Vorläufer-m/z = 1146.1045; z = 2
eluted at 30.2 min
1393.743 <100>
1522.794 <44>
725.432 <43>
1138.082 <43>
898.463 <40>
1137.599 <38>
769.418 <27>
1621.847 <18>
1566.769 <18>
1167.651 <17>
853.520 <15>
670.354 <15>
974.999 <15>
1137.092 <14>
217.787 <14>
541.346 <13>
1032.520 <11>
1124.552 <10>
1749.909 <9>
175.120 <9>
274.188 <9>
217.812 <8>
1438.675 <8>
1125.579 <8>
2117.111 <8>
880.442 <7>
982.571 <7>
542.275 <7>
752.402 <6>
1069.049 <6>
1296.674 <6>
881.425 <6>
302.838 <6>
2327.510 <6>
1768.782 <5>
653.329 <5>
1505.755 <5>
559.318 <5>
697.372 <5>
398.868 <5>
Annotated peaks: y1+ +R at 175.12, y2+ +V at 274.19, y5+ +PAV at 541.35, y7+ +PS at 725.43, y8+ +K at 853.52, y9+ +E at 982.57, y11+ +GQ at 1167.65, y12+ +E at 1296.67, y13+ +P at 1393.74, y13++ at 697.37, y14+ +E at 1522.79, y15+ +V at 1621.85, y16+ +Q at 1749.91, y18++ +AQ at 975.00, y19++ +D at 1032.52, b6+ at 670.35, b7+ +V at 769.42, b8+ +E at 898.46, b10+ +PE at 1124.55, b13+ +GQE at 1438.68, b14+ +K at 1566.77, b20+ at 2117.11, y14-NH3+ at 1505.76, b6-NH3+ at 653.33, b7-NH3+ at 752.40, b8-H2O+ at 880.44, b8-NH3+ at 881.43, precursor-H2O++ at 1137.09, precursor-NH3++ at 1137.60
Peptide: VKDAQQVEPEGQEKPSPAVVR
Chance of being right: 0.99
Runners-up: none
Precursor error: +1.2 ppm | Share of listed intensity explained: 83% | Backbone bonds with an ion: 14 of 20 | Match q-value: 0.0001 | Species: Mus musculus | Observed mass: 2290.194 Da

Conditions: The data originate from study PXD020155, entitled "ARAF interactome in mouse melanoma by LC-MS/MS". Species: Mus musculus. NP40 lysis; anti-ARAF immunoprecipitation with protein-A magnetic beads; on-bead trypsin/LysC digestion; C18 StageTip desalting; nanoLC on a 50 cm C18 column; Q Exactive HF-X, data-dependent top-20 HCD, label-free. enzyme=trypsin. Instrument: Q Exactive HF-X, HCD.